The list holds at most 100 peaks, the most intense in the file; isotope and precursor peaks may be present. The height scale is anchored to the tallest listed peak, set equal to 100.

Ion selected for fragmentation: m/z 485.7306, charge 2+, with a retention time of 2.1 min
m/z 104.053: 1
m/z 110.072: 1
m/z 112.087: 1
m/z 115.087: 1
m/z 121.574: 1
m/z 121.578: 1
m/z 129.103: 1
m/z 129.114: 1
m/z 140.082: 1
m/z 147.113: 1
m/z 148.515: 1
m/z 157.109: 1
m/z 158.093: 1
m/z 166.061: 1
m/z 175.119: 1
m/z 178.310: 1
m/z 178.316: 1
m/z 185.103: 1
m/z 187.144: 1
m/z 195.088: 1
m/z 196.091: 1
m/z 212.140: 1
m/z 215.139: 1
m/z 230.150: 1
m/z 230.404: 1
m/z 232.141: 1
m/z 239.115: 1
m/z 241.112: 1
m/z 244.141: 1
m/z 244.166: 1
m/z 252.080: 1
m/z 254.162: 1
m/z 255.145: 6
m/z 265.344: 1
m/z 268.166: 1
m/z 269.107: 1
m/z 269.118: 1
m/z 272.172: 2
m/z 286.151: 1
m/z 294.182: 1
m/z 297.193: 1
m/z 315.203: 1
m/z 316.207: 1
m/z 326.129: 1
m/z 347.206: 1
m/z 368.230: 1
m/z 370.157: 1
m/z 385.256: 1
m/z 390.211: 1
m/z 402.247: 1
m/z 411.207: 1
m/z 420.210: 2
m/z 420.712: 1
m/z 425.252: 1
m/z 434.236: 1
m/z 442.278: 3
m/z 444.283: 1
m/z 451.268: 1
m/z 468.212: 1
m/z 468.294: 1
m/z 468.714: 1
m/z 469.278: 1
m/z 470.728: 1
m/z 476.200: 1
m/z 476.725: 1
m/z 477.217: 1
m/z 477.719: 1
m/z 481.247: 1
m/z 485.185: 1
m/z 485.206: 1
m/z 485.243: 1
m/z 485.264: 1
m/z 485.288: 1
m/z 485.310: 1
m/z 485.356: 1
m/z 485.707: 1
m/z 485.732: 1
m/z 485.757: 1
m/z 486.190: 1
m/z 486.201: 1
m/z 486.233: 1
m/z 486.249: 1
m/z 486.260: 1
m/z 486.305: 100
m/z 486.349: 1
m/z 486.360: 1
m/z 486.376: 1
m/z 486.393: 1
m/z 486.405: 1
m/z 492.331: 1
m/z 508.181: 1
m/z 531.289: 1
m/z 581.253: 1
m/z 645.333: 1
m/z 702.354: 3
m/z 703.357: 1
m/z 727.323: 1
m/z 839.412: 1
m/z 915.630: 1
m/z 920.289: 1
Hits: {"MHGNEAVGR": "99%"}
PTMs: none
Monoisotopic mass: 969.4450 Da
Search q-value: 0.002
Protein match: Carboxypeptidase E (CPE, P16870)
Organism: Homo sapiens
Precursor neutral mass: 969.447 Da
Cleavage: one end was not made by the enzyme
Ion assignments:
Imm-M: 104.053
Imm-H: 110.072
Imm-R-17: 112.087
Imm-R: 129.114
y1-18: 157.109
y1-17: 158.093
y1: 175.119
y2: 232.141
a2: 241.112
b2: 269.107
b3: 326.129
y4: 402.247
y8-18^2: 411.207
y8^2: 420.210
y8^2+i: 420.712
precursor-18^2: 476.725
precursor-17^2: 477.217
precursor-17^2+i: 477.719
precursor^2: 485.732
y5: 531.289
y6: 645.333
y7: 702.354
y7+i: 703.357
y8: 839.412

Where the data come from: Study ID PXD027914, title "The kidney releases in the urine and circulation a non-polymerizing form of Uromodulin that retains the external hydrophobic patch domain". Taxonomy: Homo sapiens. The study asks whether a non-polymerizing form of uromodulin that keeps the external hydrophobic patch (THP+EHP) exists in urine and serum. Uromodulin was immunoprecipitated from human urine (after removing polymerizing THP) or from serum and digested with trypsin or chymotrypsin to map its C terminus by LC-MS/MS with different fragmentation modes. Digestion: trypsin. The peptide ions were fragmented by HCD.